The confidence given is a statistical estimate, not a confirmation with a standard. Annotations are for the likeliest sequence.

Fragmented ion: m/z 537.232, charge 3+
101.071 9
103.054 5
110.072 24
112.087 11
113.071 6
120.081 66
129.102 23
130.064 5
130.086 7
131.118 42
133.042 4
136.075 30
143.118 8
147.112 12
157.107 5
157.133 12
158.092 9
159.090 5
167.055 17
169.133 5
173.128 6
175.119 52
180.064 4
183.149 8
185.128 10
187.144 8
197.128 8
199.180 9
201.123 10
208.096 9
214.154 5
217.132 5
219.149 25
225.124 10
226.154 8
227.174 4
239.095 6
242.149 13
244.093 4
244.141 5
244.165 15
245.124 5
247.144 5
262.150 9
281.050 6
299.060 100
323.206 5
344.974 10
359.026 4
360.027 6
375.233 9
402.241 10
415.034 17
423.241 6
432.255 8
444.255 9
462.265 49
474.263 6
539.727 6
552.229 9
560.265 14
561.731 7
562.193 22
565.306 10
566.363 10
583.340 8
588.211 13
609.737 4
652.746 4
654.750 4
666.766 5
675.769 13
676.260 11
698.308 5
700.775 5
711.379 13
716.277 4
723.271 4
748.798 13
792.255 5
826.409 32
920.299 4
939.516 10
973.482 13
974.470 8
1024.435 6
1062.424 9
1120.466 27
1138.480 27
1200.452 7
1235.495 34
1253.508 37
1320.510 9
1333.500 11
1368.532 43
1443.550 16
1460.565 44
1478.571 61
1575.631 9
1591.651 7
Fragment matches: imm(Q) (101.07); imm(R-NH3) (112.09); imm(F) (120.08); imm(Y) (136.08); y1-H2O (157.11); y1-NH3 (158.09); y1 (175.12); a2 (214.15); b2-NH3 (225.12); b2 (242.15); y2-H2O (244.14); y2-NH3 (245.12); y2 (262.15); y3 (375.23); y4-H2O (444.26); y4 (462.27); y11-H2O²⁺ (675.77); y11-NH3²⁺ (676.26); y12²⁺ (748.80); y8 (1024.44); y9-H2O (1120.47); y9 (1138.48); y10-H2O (1235.50); y10 (1253.51); y11 (1368.53); y12-H2O (1478.57)
Proposed sequence: IQDDNVYFDSLSR with a calcium ion in place of two protons (+37.947 Da); the site is not settled
Probability: 0.90
Other contenders: none

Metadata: Proteolysis was carried out with trypsin. Tandem mass spectra were obtained on Q Exactive. Where isotope peaks gave a fragment's charge, it was converted to its singly charged m/z.